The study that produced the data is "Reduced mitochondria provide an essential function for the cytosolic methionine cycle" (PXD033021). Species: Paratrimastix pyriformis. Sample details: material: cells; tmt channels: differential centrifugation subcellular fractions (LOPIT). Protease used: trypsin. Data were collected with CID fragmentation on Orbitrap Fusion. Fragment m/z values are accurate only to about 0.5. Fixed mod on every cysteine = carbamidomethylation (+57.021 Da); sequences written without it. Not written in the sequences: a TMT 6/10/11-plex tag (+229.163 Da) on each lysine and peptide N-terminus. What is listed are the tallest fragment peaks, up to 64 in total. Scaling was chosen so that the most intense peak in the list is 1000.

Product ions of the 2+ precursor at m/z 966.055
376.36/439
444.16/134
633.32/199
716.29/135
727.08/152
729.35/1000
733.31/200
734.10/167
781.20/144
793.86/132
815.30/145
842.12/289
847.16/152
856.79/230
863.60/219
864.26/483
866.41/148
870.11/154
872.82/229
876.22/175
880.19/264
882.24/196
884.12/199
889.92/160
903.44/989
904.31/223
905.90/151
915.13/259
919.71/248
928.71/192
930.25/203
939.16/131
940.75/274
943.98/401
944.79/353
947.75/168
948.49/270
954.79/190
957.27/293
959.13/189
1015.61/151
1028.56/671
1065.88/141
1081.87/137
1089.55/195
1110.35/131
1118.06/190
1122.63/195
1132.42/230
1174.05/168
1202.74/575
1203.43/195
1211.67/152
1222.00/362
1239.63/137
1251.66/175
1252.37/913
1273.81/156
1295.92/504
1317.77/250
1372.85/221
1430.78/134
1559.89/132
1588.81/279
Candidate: LTGLDLADGSTVAVTLR
Confidence in the match: 99%
Runners-up: none
Modifications: only the fixed ones
Molecular formula: C81[13C]4H148N21[15N]O28
Share of listed intensity explained: 31%
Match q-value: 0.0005
Species: Paratrimastix pyriformis
Observed mass: 1930.095 Da
Peak identities:
903.44,y9
1089.55,y11
1202.74,y12
1317.77,y13
1430.78,y14
1588.81,y16
444.16,b2
729.35,b5
1028.56,b8
1273.81,b11
1372.85,b12
957.27,prec-H2O++
904.31,y9 isotope